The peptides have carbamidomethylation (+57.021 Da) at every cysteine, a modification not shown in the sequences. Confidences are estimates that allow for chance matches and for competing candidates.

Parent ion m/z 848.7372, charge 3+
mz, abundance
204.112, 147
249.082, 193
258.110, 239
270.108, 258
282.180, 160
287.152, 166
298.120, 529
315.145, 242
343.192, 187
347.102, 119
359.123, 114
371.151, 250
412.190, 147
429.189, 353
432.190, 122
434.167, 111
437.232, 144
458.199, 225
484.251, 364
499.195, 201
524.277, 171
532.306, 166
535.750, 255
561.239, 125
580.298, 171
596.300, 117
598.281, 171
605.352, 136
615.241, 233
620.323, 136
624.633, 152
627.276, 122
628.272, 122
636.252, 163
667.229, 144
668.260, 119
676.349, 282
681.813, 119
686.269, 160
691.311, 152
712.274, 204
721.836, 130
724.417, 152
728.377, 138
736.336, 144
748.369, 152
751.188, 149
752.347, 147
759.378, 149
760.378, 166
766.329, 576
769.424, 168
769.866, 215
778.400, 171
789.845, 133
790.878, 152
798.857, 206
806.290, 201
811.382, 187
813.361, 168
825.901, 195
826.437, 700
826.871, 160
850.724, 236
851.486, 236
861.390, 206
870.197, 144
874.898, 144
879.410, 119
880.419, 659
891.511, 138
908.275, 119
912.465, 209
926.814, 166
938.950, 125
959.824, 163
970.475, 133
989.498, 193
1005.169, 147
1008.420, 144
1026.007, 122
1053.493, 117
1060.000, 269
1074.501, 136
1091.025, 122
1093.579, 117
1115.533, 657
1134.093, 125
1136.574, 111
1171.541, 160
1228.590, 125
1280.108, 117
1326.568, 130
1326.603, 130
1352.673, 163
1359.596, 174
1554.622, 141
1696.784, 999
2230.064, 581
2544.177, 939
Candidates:
* WQNPALEGMHDIYYGTALPPDR (fairly high)
Modifications: none | Mass error: -0.2 ppm | Bonds covered: 7 of 21 | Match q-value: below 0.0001 | From protein: Succinyl-CoA:coenzyme A transferase (CCNA_03840, A0A0H3CG62) | Protein positions: 182-203 | Organism: Caulobacter vibrioides | Precursor neutral mass: 2543.190 Da
Peak assignments: 484.251 y4; 769.424 y7; 826.437 y8; 989.498 y9; 759.378 y13 2+; 2230.064 y20; 1115.533 y20 2+; 315.145 b2; 429.189 b3; 298.120 b2-NH3; 879.410 b8-NH3; 287.152 a2; 282.180 int PAL

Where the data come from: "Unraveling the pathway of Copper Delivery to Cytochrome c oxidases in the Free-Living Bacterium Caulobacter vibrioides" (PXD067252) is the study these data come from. The origin of the sample is Caulobacter vibrioides NA1000. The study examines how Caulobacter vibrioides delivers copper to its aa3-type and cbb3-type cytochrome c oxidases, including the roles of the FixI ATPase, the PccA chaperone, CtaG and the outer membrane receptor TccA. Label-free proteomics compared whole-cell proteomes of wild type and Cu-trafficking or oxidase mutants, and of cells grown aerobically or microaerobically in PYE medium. Sample conditions: strain: NA1000; material: whole cells. The sample was digested using trypsin. The peptides were measured on timsTOF Pro.